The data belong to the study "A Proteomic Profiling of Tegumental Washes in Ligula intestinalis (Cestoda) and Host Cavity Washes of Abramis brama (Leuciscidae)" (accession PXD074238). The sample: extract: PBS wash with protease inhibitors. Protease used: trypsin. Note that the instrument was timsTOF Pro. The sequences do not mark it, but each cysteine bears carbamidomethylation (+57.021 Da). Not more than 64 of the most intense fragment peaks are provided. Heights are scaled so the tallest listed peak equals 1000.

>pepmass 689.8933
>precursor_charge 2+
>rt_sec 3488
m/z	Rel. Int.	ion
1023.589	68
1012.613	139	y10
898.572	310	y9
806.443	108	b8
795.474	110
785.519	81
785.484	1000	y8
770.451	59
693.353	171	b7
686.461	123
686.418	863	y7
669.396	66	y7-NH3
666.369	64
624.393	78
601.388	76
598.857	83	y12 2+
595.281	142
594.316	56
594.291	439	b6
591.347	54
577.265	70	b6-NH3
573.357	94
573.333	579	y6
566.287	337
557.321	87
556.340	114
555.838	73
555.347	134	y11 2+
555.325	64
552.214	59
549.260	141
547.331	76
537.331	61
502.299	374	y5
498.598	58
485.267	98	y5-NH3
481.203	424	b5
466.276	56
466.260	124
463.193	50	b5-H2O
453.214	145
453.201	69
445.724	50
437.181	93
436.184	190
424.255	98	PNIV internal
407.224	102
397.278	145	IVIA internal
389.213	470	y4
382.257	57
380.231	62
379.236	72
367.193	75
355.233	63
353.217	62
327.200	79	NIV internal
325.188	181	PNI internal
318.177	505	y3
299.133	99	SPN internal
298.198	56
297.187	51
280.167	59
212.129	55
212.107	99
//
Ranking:
1. (pyro)-QASPNIVIALAGNK, probability 0.99
PTMs: cyclisation to pyroglutamate on the N-terminus; Formula: C61H103N17O19; Monoisotopic mass: 1377.7616 Da; Mass error: +7.6 ppm; Matched intensity: 64%; Bond coverage: 10 of 13; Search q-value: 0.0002; Stretches of unproven order: Q1-A2, G12-K14